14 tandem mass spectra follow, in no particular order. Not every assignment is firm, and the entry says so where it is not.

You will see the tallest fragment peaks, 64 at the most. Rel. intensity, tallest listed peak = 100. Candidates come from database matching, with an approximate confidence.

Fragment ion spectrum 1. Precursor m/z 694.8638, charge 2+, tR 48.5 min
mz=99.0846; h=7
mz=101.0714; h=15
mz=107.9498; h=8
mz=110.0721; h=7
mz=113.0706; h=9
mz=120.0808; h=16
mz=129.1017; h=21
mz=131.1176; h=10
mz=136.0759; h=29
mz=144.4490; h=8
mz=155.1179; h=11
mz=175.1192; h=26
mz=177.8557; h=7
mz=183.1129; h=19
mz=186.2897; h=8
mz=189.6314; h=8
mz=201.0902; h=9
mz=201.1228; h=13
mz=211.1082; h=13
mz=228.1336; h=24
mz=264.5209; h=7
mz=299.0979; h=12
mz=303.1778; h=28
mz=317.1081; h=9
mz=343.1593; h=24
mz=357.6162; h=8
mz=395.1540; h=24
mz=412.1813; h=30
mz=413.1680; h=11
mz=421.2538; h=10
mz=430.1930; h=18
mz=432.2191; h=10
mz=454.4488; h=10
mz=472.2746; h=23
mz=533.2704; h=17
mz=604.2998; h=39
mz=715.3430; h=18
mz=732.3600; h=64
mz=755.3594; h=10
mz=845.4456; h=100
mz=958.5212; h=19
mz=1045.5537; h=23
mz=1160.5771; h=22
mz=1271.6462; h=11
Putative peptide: VQDSQNRSRAAR via the M+1 peak
Chance of being right: 0.70
Not ruled out: -
Fragment assignments:
  101.0714 imm(Q)
  175.1192 y1
  211.1082 b2-NH3
  228.1336 b2
  343.1593 b3
  412.1813 b4-H2O
  413.1680 b4-NH3
  430.1930 b4
  958.5212 y8
  1045.5537 y9
  1160.5771 y10

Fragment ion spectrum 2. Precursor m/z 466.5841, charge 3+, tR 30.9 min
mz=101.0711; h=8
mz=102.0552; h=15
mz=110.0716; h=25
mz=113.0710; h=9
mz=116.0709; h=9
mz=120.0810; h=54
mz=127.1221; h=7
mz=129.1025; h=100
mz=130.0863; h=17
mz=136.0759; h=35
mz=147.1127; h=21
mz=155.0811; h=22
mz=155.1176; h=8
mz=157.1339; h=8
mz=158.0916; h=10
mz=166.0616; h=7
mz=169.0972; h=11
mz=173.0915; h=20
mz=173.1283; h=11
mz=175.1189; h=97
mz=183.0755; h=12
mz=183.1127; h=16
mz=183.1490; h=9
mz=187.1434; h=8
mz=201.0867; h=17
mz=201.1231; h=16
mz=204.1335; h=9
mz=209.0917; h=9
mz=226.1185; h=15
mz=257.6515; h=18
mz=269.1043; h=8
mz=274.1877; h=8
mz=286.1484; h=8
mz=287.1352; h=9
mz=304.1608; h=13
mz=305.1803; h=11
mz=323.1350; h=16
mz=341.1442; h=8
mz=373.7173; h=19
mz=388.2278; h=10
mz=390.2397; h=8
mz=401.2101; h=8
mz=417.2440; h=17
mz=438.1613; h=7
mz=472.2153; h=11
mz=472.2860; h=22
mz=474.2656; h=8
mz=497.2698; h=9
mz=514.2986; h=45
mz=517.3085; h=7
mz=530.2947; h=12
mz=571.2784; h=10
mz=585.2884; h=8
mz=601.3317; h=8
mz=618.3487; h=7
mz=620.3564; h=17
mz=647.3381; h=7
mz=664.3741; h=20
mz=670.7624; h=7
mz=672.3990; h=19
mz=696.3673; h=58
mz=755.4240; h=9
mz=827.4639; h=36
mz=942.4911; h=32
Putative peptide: VNNKDLP[+15.9949]SPIER
Chance of being right: 0.75
Not ruled out: -
Fragment assignments:
  102.0552 imm(E)
  158.0916 y1-NH3
  175.1189 y1
  257.6515 y4++
  286.1484 b5++
  287.1352 y2-NH3
  304.1608 y2
  417.2440 y3
  472.2153 internal NNKD
  497.2698 y4-NH3
  514.2986 y4
  571.2784 b5
  601.3317 y5
  696.3673 y6-H2O
  827.4639 y7
  942.4911 y8

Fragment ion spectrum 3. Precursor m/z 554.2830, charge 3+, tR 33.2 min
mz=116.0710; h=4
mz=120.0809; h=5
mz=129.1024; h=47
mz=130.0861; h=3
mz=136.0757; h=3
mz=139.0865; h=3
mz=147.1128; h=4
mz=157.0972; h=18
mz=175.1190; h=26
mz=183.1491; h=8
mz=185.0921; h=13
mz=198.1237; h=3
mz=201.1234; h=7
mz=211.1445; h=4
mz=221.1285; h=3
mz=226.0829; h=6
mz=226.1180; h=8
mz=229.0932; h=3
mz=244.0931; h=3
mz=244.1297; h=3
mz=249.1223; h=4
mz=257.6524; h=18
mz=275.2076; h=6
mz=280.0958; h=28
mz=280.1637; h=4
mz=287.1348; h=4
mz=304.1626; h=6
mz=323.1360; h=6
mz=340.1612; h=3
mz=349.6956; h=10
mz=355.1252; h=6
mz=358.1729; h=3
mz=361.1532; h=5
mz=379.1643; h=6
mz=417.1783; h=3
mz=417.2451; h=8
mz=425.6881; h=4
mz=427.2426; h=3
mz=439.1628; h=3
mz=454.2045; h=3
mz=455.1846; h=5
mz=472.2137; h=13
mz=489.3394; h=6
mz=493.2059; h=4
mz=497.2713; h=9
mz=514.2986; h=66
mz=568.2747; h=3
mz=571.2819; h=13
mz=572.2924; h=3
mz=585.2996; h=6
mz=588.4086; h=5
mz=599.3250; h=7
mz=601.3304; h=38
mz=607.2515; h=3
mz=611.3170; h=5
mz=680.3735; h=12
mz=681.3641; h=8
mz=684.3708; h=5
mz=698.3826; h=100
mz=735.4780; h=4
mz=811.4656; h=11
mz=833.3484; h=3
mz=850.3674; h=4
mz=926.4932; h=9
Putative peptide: C[+47.9847]KVNNKDLPSPIER
Chance of being right: 0.85
Not ruled out: -
PTMs: trioxidation on C1
Fragment assignments:
  157.0972 internal PS-CO
  175.1190 y1
  183.1491 internal LP-CO
  185.0921 internal PS
  211.1445 internal LP
  229.0932 internal NN
  244.1297 internal KD
  257.6524 y4++
  280.0958 b2
  287.1348 y2-NH3
  304.1626 y2
  349.6956 y6++
  358.1729 internal NKD
  361.1532 b3-H2O
  379.1643 b3
  417.1783 b7-NH3++
  417.2451 y3
  425.6881 b7++
  472.2137 internal NNKD
  493.2059 b4
  497.2713 y4-NH3
  514.2986 y4
  601.3304 y5
  607.2515 b5
  680.3735 y6-H2O
  698.3826 y6
  811.4656 y7
  833.3484 b7-NH3
  850.3674 b7
  926.4932 y8

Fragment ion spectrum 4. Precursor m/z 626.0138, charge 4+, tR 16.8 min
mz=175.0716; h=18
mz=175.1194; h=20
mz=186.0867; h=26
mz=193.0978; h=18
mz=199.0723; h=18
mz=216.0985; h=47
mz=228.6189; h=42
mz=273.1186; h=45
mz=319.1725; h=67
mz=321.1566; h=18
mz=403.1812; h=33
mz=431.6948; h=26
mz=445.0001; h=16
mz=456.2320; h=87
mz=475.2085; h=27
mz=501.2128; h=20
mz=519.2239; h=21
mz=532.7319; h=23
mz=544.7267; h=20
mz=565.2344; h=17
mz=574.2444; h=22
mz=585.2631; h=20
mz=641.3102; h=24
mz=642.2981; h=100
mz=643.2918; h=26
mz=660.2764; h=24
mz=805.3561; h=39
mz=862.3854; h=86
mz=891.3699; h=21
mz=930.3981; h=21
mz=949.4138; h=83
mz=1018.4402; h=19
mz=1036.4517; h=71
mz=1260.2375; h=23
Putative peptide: SGQSSYGQHSSGSSQSSGYGQ[+0.9840]HGSR
Chance of being right: 0.85
Not ruled out: -
PTMs: deamidation on Q21
Fragment assignments:
  175.0716 internal SS
  175.1194 y1
  186.0867 internal GQ
  216.0985 internal QS
  228.6189 y4++
  273.1186 b3
  319.1725 y3
  403.1812 y7++
  431.6948 y8++
  456.2320 y4
  475.2085 y9++
  501.2128 b10-H2O++
  544.7267 b11-H2O++
  574.2444 y11-NH3++
  585.2631 y5
  642.2981 y6
  660.2764 b14-H2O++
  805.3561 y7
  862.3854 y8
  949.4138 y9
  1018.4402 y10-H2O
  1036.4517 y10

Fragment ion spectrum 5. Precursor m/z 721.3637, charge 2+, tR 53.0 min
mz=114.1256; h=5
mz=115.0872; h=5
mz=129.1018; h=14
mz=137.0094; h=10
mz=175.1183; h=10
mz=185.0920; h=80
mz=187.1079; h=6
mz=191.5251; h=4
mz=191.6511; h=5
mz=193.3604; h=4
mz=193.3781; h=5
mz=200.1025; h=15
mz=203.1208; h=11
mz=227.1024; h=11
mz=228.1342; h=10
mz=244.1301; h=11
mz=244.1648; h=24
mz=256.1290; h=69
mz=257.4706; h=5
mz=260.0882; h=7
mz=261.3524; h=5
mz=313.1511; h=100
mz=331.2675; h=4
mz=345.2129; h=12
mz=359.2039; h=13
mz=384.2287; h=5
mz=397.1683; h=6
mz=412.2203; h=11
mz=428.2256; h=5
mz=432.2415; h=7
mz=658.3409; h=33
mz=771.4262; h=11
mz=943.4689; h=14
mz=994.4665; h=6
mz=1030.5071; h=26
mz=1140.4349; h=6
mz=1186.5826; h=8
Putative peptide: [+42.0106]-AAAGVSGDLPESTPK
Chance of being right: 0.90
Not ruled out: -
PTMs: acetylation on the N-terminus
Fragment assignments:
  129.1018 y1-H2O
  185.0920 b2
  187.1079 internal VS
  200.1025 internal AAG
  227.1024 internal PE
  228.1342 a3
  244.1301 internal GVS
  244.1648 y2
  256.1290 b3
  260.0882 internal SGD
  313.1511 b4
  345.2129 y3
  412.2203 b5
  432.2415 y4
  658.3409 y6
  771.4262 y7
  943.4689 y9
  1030.5071 y10
  1186.5826 y12

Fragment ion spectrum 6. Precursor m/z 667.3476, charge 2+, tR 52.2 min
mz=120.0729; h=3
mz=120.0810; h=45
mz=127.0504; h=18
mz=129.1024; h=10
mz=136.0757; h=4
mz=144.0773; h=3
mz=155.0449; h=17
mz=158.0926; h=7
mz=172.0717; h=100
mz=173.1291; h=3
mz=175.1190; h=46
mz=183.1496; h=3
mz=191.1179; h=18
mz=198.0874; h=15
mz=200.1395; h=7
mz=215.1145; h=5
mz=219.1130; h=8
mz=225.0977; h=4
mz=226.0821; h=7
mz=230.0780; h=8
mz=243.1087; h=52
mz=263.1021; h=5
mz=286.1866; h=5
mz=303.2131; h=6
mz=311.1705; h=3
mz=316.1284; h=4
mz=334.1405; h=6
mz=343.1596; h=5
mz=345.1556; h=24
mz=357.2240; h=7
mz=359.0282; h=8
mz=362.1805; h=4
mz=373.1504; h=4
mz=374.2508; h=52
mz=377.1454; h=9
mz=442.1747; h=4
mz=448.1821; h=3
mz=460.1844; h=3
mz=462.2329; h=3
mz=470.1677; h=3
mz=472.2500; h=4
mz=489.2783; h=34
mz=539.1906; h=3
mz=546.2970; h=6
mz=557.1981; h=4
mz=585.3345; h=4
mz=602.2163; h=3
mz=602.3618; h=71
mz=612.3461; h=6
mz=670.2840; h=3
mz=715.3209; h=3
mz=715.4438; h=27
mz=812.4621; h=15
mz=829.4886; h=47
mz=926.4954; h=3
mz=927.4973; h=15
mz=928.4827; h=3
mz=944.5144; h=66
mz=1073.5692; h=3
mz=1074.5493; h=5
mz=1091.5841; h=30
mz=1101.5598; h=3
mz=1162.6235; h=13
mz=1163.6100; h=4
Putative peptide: GNAFDNIIDAKR
Chance of being right: 0.99
Not ruled out: -
PTMs: none
Fragment assignments:
  120.0810 imm(F)
  144.0773 a2
  155.0449 b2-NH3
  158.0926 y1-NH3
  172.0717 b2
  175.1190 y1
  191.1179 internal AF-CO
  200.1395 internal AK
  215.1145 a3
  219.1130 internal AF
  225.0977 b3-H2O
  226.0821 b3-NH3
  230.0780 internal DN
  243.1087 b3
  263.1021 internal FD
  286.1866 y2-NH3
  303.2131 y2
  334.1405 internal AFD
  343.1596 internal DNI
  357.2240 y3-NH3
  373.1504 b4-NH3
  374.2508 y3
  377.1454 internal FDN
  448.1821 internal NAFD
  472.2500 y4-NH3
  489.2783 y4
  546.2970 y9++
  585.3345 y5-NH3
  602.2163 b6-NH3
  602.3618 y5
  715.4438 y6
  812.4621 y7-NH3
  829.4886 y7
  927.4973 y8-NH3
  944.5144 y8
  1073.5692 y9-H2O
  1074.5493 y9-NH3
  1091.5841 y9
  1162.6235 y10

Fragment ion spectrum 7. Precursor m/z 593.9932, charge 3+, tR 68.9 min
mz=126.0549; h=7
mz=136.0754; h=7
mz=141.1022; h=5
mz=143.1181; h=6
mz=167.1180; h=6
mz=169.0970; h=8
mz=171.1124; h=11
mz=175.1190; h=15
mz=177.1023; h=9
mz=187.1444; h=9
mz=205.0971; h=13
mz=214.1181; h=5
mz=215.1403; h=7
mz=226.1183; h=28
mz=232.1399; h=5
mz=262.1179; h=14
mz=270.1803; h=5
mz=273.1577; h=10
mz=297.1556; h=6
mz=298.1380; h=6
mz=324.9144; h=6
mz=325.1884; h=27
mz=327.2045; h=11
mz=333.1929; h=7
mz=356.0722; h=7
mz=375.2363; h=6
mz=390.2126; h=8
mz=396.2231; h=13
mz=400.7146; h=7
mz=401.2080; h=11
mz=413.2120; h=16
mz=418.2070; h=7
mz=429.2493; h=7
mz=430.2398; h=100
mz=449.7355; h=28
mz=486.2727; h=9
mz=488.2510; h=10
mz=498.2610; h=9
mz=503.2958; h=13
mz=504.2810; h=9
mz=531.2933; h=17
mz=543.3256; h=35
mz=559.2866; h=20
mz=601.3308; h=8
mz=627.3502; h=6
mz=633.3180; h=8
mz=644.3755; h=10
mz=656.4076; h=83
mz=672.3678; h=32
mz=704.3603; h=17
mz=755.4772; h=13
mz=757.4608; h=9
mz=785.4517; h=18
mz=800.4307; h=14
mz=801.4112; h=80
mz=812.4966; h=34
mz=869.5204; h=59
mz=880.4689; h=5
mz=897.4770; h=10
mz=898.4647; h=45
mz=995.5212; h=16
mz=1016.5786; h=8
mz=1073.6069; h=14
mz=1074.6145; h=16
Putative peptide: APQVYILPPPAEQ[+0.9840]LSR
Chance of being right: 0.90
Not ruled out: -
PTMs: deamidation on Q13
Fragment assignments:
  136.0754 imm(Y)
  141.1022 a2
  169.0970 b2
  175.1190 y1
  297.1556 b3
  298.1380 internal PAE
  325.1884 internal PQV
  375.2363 y3
  396.2231 b4
  401.2080 y7++
  449.7355 y8++
  486.2727 y4-H2O
  488.2510 internal PQVY
  498.2610 y9++
  504.2810 y4
  531.2933 a5
  559.2866 b5
  601.3308 internal PQVYI
  633.3180 y5
  644.3755 a6
  672.3678 b6
  704.3603 y6
  757.4608 a7
  785.4517 b7
  801.4112 y7
  898.4647 y8
  995.5212 y9

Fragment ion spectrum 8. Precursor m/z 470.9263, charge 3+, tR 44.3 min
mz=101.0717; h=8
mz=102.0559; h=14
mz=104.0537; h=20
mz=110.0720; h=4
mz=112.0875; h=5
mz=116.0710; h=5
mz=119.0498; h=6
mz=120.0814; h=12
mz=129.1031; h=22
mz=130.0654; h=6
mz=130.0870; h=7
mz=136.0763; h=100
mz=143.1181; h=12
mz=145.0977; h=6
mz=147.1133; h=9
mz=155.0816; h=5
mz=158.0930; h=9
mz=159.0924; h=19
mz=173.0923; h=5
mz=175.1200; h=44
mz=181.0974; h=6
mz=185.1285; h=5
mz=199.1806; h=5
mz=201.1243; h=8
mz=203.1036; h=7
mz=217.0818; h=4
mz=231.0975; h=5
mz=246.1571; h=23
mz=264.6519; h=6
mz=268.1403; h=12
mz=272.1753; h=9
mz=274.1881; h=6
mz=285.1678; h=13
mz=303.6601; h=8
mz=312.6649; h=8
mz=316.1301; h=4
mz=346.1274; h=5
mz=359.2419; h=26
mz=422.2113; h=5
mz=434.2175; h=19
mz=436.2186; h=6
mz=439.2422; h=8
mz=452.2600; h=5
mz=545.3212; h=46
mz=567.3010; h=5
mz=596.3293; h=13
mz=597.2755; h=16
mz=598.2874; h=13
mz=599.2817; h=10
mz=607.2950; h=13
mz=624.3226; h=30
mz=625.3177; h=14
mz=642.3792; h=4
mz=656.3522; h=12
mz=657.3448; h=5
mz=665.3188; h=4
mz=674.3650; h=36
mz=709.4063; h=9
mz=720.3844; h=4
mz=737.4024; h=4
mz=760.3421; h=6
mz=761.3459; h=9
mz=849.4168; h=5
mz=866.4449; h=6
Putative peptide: QRPGQGLEWIGR[+14.0157]
Chance of being right: 0.30
Not ruled out: -
Fragment assignments:
  101.0717 a1
  102.0559 imm(E)
  112.0875 imm(R-NH3)
  159.0924 imm(W)
  246.1571 y2
  264.6519 y4-NH3++
  268.1403 b2-NH3
  285.1678 b2
  303.6601 b6-H2O++
  312.6649 b6++
  359.2419 y3
  422.2113 b4-NH3
  439.2422 b4
  545.3212 y4
  567.3010 b5
  596.3293 a6
  607.2950 b6-NH3
  624.3226 b6
  656.3522 y5-H2O
  674.3650 y5
  720.3844 b7-NH3
  737.4024 b7
  849.4168 b8-NH3
  866.4449 b8

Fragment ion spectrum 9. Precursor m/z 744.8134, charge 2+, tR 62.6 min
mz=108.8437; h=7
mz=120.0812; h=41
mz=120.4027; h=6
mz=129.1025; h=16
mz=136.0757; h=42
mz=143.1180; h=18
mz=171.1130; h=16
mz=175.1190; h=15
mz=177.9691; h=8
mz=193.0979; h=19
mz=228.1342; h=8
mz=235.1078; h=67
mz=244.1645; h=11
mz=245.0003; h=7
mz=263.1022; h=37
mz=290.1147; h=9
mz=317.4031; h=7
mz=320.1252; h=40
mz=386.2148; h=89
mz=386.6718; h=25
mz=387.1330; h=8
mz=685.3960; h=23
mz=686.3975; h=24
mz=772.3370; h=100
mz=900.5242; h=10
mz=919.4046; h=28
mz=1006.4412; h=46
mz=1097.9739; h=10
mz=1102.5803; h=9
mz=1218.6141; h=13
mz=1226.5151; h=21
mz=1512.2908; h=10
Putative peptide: unassigned

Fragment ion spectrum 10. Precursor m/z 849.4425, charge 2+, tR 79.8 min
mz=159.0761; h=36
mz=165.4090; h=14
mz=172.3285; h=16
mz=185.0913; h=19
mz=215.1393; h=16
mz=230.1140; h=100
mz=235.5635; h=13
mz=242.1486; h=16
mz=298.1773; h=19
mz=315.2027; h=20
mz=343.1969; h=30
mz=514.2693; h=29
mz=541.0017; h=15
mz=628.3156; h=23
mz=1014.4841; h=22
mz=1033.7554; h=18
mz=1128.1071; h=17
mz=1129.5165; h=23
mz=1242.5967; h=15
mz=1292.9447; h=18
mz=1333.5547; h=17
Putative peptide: TGALLLDGN[+0.9840]TLNYFGK
Chance of being right: 0.65
Not ruled out: TGALLLDGNTLN[+0.9840]YFGK, 0.30
Same sequence; the site is what is uncertain.
Fragment assignments (best match):
  159.0761 b2
  215.1393 internal TL
  230.1140 b3
  242.1486 internal GAL
  315.2027 a4
  343.1969 b4
  514.2693 y4
  628.3156 y5
  1014.4841 y9
  1129.5165 y10
  1242.5967 y11

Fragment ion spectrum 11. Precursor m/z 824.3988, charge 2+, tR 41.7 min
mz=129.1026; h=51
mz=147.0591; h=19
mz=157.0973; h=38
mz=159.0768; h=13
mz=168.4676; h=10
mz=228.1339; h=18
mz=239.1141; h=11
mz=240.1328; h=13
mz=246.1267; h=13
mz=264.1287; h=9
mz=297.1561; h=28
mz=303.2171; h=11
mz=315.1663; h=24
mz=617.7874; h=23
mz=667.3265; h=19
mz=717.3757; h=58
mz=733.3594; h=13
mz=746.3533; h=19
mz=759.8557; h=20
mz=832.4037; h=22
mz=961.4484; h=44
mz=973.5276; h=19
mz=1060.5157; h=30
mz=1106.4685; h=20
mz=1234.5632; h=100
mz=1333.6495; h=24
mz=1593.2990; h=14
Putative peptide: GVASVC[+71.0371]VEDWNNRK
Chance of being right: 0.90
Not ruled out: -
PTMs: propionamide on C6
Fragment assignments:
  129.1026 a2
  157.0973 b2
  159.0768 internal AS
  228.1339 b3
  297.1561 b4-H2O
  303.2171 y2
  315.1663 b4
  617.7874 y9++
  667.3265 y10++
  717.3757 y5
  746.3533 y12++
  832.4037 y6
  961.4484 y7
  1060.5157 y8
  1234.5632 y9

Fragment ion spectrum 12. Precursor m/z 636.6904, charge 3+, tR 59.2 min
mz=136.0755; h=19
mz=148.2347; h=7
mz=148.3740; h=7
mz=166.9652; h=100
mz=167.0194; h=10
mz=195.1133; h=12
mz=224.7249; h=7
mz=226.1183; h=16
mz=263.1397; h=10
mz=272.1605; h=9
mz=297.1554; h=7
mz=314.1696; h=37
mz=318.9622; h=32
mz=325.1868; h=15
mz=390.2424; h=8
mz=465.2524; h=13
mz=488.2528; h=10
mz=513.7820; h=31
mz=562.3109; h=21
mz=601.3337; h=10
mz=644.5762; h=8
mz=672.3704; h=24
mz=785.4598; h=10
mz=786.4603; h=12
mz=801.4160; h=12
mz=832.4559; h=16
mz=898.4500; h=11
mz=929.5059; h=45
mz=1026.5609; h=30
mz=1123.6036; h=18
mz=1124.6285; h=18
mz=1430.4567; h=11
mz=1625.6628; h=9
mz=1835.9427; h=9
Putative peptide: APQVYILPPPAEQ[+0.9840]LSRK
Chance of being right: 0.65
Not ruled out: APQVYILPPPAEQLSR[+0.9840]K, 0.10
Same sequence; the site is what is uncertain.
Fragment assignments (best match):
  136.0755 imm(Y)
  297.1554 b3
  325.1868 internal PQV
  390.2424 y3
  465.2524 y8++
  488.2528 internal PQVY
  513.7820 y9++
  562.3109 y10++
  601.3337 internal PQVYI
  672.3704 b6
  785.4598 b7
  832.4559 y7
  929.5059 y8
  1026.5609 y9
  1123.6036 y10

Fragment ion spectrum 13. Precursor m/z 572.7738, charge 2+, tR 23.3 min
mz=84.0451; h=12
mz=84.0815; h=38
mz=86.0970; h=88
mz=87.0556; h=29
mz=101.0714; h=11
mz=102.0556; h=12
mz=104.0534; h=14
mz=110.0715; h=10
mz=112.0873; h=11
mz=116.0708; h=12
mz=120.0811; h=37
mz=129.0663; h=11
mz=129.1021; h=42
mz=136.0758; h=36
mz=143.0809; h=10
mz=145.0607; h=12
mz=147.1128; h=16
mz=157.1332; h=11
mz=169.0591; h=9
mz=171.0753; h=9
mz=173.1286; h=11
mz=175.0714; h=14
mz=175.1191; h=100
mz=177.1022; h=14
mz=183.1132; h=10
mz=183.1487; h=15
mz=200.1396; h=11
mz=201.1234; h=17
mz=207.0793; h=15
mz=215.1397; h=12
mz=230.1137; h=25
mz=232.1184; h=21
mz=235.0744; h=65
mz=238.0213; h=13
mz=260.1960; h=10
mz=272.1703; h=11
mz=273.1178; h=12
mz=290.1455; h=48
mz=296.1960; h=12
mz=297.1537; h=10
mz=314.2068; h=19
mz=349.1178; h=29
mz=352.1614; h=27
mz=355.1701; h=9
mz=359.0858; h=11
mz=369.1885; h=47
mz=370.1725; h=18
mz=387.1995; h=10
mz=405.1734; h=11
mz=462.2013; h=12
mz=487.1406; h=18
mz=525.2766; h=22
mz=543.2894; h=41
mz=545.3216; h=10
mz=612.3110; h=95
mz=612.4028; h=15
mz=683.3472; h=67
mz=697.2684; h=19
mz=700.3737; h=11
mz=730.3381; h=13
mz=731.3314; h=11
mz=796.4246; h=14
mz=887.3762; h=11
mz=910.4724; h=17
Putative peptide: M[+15.9949]SNLASGVPD[-18.0106]R
Chance of being right: 0.70
Not ruled out: M[+15.9949]SNLAS[-18.0106]GVPDR, 0.15
Same sequence; the site is what is uncertain.
Fragment assignments (best match):
  86.0970 imm(L/I)
  87.0556 imm(N)
  104.0534 imm(M)
  112.0873 imm(R-NH3)
  145.0607 internal SG
  171.0753 b2-CH4SO
  175.1191 y1
  207.0793 a2
  235.0744 b2
  349.1178 b3
  352.1614 y3-NH3
  369.1885 y3
  462.2013 b4
  525.2766 y5
  612.3110 y6
  683.3472 y7
  796.4246 y8
  910.4724 y9

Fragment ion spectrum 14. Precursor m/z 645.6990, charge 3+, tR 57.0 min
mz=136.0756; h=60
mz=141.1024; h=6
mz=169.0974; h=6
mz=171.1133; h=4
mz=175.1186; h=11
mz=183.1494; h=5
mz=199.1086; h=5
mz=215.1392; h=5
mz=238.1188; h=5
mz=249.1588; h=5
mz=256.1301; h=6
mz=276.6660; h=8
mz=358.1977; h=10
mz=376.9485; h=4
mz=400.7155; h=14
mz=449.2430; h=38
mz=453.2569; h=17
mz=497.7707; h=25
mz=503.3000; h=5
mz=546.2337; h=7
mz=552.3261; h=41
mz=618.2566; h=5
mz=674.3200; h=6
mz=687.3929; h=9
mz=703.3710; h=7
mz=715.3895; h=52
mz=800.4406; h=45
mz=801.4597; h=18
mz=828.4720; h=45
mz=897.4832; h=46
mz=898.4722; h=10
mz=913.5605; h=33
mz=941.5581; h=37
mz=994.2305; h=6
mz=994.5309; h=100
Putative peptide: RAPQVYILPPPAEQLSR
Chance of being right: 0.99
Not ruled out: -
PTMs: none
Fragment assignments:
  136.0756 imm(Y)
  141.1024 internal AP-CO
  169.0974 internal AP
  175.1186 y1
  276.6660 b5++
  358.1977 b6++
  400.7155 y7++
  449.2430 y8++
  453.2569 b4
  497.7707 y9++
  552.3261 b5
  687.3929 a6
  703.3710 y6
  715.3895 b6
  828.4720 b7
  897.4832 y8
  913.5605 a8
  941.5581 b8
  994.5309 y9

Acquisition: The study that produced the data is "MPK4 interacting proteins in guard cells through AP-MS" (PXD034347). The sample was obtained from Arabidopsis thaliana. The sample: treatment: bait: anti-FLAG immunoprecipitation; extract: anti-FLAG immunoprecipitate. Digest: trypsin. Spectra from Q Exactive, fragmentation method HCD.